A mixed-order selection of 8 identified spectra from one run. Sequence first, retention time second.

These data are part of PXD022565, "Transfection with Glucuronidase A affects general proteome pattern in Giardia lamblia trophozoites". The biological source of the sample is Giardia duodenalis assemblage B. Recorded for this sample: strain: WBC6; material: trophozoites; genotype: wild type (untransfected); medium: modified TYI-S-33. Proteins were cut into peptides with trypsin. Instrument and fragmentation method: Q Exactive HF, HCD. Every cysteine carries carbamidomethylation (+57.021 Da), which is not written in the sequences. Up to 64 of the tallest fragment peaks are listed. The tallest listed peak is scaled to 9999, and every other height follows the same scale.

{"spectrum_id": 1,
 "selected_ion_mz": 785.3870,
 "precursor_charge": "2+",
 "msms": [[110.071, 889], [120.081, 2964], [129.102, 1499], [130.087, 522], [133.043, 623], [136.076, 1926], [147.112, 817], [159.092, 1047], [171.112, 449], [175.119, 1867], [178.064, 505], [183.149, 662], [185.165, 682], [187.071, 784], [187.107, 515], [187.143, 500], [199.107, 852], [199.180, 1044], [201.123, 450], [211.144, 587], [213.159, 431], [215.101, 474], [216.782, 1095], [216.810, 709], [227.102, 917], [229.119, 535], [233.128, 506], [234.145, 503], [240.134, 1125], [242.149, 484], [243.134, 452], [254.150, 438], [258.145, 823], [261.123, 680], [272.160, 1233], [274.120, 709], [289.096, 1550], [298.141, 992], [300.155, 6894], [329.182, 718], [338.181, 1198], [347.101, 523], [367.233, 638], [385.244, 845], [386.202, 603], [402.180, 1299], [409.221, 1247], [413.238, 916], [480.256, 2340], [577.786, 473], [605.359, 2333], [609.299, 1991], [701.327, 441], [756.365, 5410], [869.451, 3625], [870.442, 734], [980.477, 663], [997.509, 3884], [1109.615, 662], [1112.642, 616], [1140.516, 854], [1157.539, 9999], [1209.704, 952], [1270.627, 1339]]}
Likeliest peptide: ADLICQIFEAAYR
Estimated probability: 99%
Annotation: immonium F = 120.081; immonium C(cam) = 133.043; immonium Y = 136.076; y1 = 175.119; b2 = 187.071; int DL-CO = 201.123; int DL = 229.119; int QI = 242.149; a3 = 272.160; int IC = 274.120; int CQ = 289.096; b3 = 300.155; y2 = 338.181; a4 = 385.244; int ICQ = 402.180; y3 = 409.221; b4 = 413.238; y4 = 480.256; y5 = 609.299; b6 = 701.327; y6 = 756.365; y7 = 869.451; y8-NH3 = 980.477; y8 = 997.509; y9-NH3 = 1140.516; y9 = 1157.539; y10 = 1270.627
Retention time: 58.3 min

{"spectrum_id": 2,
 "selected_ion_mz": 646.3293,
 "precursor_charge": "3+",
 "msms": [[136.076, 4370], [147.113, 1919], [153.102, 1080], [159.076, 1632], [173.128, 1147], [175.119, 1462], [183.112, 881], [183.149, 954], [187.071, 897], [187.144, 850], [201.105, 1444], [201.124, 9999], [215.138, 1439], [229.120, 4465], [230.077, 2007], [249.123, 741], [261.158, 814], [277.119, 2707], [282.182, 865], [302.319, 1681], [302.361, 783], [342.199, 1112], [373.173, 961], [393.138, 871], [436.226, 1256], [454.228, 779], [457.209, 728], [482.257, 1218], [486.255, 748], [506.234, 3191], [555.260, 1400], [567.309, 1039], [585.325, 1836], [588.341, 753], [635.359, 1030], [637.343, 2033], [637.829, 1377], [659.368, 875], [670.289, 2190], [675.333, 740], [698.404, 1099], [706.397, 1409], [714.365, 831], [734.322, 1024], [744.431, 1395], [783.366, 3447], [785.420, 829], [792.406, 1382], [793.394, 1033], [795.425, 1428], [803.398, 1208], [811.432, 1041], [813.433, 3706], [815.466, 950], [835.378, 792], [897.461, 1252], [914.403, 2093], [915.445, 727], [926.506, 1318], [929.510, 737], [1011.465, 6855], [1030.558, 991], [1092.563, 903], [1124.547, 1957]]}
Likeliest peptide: DLLEDKVLPMIDNYMK
Estimated probability: 99%
Annotation: immonium Y = 136.076; y1 = 147.113; a2 = 201.124; b2 = 229.120; int DN = 230.077; b3 = 342.199; int EDK = 373.173; int DNY = 393.138; int PMID = 457.209; int LEDK = 486.255; y8 2+ = 506.234; y4 = 555.260; y5 = 670.289; b6 = 714.365; int PMIDNY = 734.322; y6 = 783.366; b7-H2O = 795.425; b7 = 813.433; y7 = 914.403; b8 = 926.506; y8 = 1011.465; y9 = 1124.547
Retention time: 56.7 min

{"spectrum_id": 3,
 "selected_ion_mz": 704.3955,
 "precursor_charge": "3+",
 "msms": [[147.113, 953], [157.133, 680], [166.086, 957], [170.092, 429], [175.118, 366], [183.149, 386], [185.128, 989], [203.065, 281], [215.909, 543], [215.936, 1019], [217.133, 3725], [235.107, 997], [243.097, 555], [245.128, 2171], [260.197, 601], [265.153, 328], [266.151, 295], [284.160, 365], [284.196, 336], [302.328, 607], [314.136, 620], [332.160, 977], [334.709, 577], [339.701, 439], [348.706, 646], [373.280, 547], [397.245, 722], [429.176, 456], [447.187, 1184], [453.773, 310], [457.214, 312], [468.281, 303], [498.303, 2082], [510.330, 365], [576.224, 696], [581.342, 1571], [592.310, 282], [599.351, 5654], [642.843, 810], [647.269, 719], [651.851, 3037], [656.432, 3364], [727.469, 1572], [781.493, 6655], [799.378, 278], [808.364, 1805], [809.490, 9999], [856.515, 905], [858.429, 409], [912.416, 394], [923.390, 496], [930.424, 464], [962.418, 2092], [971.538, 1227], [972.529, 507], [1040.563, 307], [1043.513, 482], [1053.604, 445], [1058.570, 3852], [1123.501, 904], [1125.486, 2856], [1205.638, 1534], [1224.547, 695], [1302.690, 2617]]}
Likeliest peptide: RIIDTPIPFSDEAPSVLIK
Estimated probability: 99%
Annotation: y1 = 147.113; int SD = 203.065; int PF-CO = 217.133; int FS = 235.107; int PF = 245.128; y2 = 260.197; int PSV-H2O = 266.151; int PSV = 284.160; int DTP = 314.136; int PFS = 332.160; b6-H2O 2+ = 339.701; b6 2+ = 348.706; y3 = 373.280; int PSVL = 397.245; int PFSD = 447.187; b8 2+ = 453.773; b4 = 498.303; int PSVLI = 510.330; b5-H2O = 581.342; b5 = 599.351; y12-H2O 2+ = 642.843; int PFSDEA = 647.269; y12 2+ = 651.851; y6 = 656.432; y7 = 727.469; a7 = 781.493; b7 = 809.490; y8 = 856.515; y9 = 971.538; y10-H2O = 1040.563; b9 = 1053.604; y10 = 1058.570; y11 = 1205.638; y12 = 1302.690
Retention time: 48.9 min

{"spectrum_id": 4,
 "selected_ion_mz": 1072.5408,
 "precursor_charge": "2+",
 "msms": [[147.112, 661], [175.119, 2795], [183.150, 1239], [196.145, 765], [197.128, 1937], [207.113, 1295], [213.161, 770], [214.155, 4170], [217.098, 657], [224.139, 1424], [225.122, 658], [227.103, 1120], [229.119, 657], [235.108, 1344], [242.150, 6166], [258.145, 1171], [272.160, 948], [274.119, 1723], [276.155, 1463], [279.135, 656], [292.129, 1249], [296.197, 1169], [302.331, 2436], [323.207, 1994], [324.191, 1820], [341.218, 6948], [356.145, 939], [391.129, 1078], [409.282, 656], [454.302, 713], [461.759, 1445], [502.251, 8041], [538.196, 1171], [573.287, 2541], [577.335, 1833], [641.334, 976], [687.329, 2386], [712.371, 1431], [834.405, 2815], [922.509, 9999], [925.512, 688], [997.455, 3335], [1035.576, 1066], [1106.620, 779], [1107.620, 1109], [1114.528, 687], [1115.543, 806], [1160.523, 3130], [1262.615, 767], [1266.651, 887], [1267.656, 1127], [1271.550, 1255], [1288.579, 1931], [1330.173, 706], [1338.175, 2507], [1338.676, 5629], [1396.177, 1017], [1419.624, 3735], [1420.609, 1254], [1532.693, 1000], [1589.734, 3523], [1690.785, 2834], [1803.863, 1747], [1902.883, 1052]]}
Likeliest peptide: QLVLTGLMQYYFNAPEEK
Estimated probability: 99%
Annotation: y1 = 147.112; int LV = 213.161; a2 = 214.155; b2-H2O = 224.139; b2-NH3 = 225.122; int PE = 227.103; b2 = 242.150; y2-H2O = 258.145; int LTG = 272.160; y2 = 276.155; int QY = 292.129; b3-H2O = 323.207; b3-NH3 = 324.191; b3 = 341.218; int PEE = 356.145; b4 = 454.302; y4 = 502.251; y5 = 573.287; y6 = 687.329; y7 = 834.405; y8 = 997.455; y9 = 1160.523; y10-NH3 = 1271.550; y10 = 1288.579; y11 = 1419.624; y12 = 1532.693; y13 = 1589.734; y14 = 1690.785; y15 = 1803.863
Retention time: 59.4 min

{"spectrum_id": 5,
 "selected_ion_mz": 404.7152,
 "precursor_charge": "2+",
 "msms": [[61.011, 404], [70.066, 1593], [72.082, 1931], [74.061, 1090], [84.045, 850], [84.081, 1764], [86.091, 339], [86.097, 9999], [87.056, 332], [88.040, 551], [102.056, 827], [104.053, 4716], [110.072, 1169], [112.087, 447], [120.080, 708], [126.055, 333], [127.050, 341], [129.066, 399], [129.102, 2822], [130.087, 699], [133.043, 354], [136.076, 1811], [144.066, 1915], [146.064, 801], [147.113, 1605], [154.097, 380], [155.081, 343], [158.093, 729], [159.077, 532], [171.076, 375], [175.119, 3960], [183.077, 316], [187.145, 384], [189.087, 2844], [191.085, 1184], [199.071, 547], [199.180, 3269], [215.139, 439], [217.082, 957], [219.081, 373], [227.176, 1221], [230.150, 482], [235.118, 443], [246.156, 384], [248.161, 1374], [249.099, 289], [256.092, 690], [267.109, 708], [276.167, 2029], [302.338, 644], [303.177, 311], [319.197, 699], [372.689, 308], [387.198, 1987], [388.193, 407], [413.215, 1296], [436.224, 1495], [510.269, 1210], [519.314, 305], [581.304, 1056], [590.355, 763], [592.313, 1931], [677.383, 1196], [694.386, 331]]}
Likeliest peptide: MSATVATK
Estimated probability: 99%
Annotation: immonium V = 72.082; immonium T = 74.061; immonium K-NH3 = 84.081; immonium M = 104.053; y1-H2O = 129.102; y1-NH3 = 130.087; y1 = 147.113; a2 = 191.085; b2 = 219.081; y2-H2O = 230.150; y2 = 248.161; y3 = 319.197; y5 = 519.314; y6 = 590.355; y7 = 677.383
Probable co-eluting peptide: LLAPHEK/2 at m/z 404.24, with b2 = 227.176; y3 = 413.215; y4 = 510.269; y5 = 581.304; y6 = 694.386
Retention time: 13.6 min

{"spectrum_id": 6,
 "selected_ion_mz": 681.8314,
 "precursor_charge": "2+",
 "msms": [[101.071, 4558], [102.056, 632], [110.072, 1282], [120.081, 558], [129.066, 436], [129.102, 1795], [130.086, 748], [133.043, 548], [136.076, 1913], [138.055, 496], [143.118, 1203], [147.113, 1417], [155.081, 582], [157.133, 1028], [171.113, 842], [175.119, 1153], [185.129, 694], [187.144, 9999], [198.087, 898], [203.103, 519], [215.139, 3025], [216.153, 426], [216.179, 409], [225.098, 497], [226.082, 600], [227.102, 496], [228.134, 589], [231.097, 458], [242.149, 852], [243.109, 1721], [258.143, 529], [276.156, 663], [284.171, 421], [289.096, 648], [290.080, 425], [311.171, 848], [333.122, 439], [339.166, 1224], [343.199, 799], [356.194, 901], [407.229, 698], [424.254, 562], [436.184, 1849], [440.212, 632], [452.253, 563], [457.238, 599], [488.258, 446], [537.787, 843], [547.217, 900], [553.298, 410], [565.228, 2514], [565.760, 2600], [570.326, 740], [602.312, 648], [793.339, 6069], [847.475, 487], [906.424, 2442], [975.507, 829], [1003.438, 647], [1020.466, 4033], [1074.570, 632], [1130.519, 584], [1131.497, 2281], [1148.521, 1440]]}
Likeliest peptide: TLQNLIDECEK
Estimated probability: 99%
Annotation: immonium Q = 101.071; immonium E = 102.056; y1-H2O = 129.102; y1-NH3 = 130.086; immonium C(cam) = 133.043; y1 = 147.113; a2 = 187.144; b2 = 215.139; int NL = 228.134; int LQ = 242.149; int QN = 243.109; y2-H2O = 258.143; y2 = 276.156; int EC = 290.080; b3 = 343.199; int LQN = 356.194; y3 = 436.184; b4-NH3 = 440.212; b4 = 457.238; y4-H2O = 547.217; b5-NH3 = 553.298; y4 = 565.228; y9-H2O 2+ = 565.760; b5 = 570.326; y6 = 793.339; y7 = 906.424; y8-NH3 = 1003.438; y8 = 1020.466; y9-H2O = 1130.519; y9-NH3 = 1131.497; y9 = 1148.521
Retention time: 33.0 min

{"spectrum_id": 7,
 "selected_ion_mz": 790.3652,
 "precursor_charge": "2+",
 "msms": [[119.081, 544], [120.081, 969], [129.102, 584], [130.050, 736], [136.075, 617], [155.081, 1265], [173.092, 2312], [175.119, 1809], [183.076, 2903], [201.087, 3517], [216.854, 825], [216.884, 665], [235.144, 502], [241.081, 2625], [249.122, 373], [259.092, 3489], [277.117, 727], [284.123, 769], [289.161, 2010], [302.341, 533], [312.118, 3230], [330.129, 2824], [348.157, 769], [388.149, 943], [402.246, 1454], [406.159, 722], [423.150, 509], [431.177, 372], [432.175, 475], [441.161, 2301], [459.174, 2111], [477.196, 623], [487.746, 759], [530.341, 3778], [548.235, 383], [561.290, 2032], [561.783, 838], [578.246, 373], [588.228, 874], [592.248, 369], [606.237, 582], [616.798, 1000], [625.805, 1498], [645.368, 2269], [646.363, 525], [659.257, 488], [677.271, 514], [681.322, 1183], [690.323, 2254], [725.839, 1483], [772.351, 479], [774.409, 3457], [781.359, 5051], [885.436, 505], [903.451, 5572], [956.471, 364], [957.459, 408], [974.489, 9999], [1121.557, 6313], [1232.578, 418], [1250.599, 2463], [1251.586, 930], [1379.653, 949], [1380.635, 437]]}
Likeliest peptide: EAEEFAEEDKINR
Estimated probability: 99%
Annotation: immonium F = 120.081; a2 = 173.092; y1 = 175.119; b2-H2O = 183.076; b2 = 201.087; int EE-H2O = 241.081; int EF-CO = 249.122; int EE = 259.092; int EF = 277.117; y2 = 289.161; b3-H2O = 312.118; b3 = 330.129; int EFA = 348.157; int EEF-H2O = 388.149; y3 = 402.246; int EEF = 406.159; a4 = 431.177; b4-H2O = 441.161; b4 = 459.174; int AEEF = 477.196; y8 2+ = 487.746; y4 = 530.341; a5 = 578.246; b5-H2O = 588.228; b5 = 606.237; y10-H2O 2+ = 616.798; y10 2+ = 625.805; y5 = 645.368; b6 = 677.271; y11-H2O 2+ = 681.322; y11 2+ = 690.323; y12 2+ = 725.839; y6 = 774.409; p-H2O 2+ = 781.359; y7-H2O = 885.436; y7 = 903.451; y8-H2O = 956.471; y8-NH3 = 957.459; y8 = 974.489; y9 = 1121.557; y10-H2O = 1232.578; y10 = 1250.599; y11 = 1379.653
Retention time: 22.9 min

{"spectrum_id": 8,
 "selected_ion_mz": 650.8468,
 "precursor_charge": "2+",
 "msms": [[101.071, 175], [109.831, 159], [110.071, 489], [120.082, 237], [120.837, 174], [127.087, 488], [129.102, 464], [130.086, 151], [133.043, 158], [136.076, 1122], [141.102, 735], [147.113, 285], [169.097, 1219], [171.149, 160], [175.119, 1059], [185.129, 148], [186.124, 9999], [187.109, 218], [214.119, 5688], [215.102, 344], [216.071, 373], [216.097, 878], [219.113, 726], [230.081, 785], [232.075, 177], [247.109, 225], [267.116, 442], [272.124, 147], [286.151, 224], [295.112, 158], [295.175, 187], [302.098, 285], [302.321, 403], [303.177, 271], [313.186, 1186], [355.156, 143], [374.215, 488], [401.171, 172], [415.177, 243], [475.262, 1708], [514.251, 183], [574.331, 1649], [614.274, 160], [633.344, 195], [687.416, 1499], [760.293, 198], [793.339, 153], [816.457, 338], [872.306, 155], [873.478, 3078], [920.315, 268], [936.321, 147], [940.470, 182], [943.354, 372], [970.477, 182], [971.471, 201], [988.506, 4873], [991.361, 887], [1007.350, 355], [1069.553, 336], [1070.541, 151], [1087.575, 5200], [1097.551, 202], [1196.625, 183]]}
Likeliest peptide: NVVDGELVTAQR
Estimated probability: 99%
Annotation: immonium Q = 101.071; y1 = 175.119; a2 = 186.124; int VD-CO = 187.109; b2 = 214.119; int VD = 215.102; int VDG = 272.124; y2-NH3 = 286.151; b3-H2O = 295.175; int DGE = 302.098; y2 = 303.177; b3 = 313.186; y3 = 374.215; y4 = 475.262; y5 = 574.331; b6 = 614.274; y6 = 687.416; y7 = 816.457; y8 = 873.478; y9-NH3 = 971.471; y9 = 988.506; y10-NH3 = 1070.541; y10 = 1087.575
Retention time: 27.4 min